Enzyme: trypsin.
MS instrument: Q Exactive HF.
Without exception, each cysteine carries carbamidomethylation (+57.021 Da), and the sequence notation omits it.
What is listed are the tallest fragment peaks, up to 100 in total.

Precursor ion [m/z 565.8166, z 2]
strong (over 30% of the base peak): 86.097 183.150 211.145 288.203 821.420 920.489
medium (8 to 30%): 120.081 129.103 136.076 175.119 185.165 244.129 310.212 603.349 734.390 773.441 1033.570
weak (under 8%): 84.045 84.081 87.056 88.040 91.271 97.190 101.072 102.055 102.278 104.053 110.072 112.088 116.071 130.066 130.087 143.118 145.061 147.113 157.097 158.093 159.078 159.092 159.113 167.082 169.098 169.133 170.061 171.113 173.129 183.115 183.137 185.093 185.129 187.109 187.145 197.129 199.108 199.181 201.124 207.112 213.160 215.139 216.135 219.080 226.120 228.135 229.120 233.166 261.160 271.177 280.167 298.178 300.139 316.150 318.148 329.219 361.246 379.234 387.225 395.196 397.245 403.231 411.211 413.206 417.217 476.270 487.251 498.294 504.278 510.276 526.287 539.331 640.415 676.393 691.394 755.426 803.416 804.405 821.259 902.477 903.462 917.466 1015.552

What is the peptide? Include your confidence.
* PLVSMVTDLR: secure

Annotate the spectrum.
mz,ion
175.12,y(1) +R
288.20,y(2) +L
403.23,y(3) +D
504.28,y(4) +T
603.35,y(5) +V
734.39,y(6) +M
821.42,y(7) +S
411.21,y(7)++
920.49,y(8) +V
1033.57,y(9) +L
211.15,b(2) +PL
310.21,b(3) +V
397.25,b(4) +S
158.09,y(1)-NH3
271.18,y(2)-NH3
487.25,y(4)-NH3
803.42,y(7)-H2O
902.48,y(8)-H2O
903.46,y(8)-NH3
1015.55,y(9)-H2O
379.23,b(4)-H2O
510.28,b(5)-H2O
183.15,a(2)
159.11,VS-CO internal
169.10,VS-H2O internal
173.13,VT-CO internal
185.17,LV-CO internal
187.11,VS internal
201.12,VT internal
213.16,LV internal
219.08,SM internal
229.12,DL internal
300.14,VSM-H2O internal
316.15,VTD internal
318.15,VSM internal
417.22,VSMV internal
86.10,L/I immonium
88.04,D immonium
104.05,M immonium
112.09,R-NH3 immonium

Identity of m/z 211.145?
The ion observed at m/z 211.145 is b(2). It represents the first 2 residues (PL), charge 1+.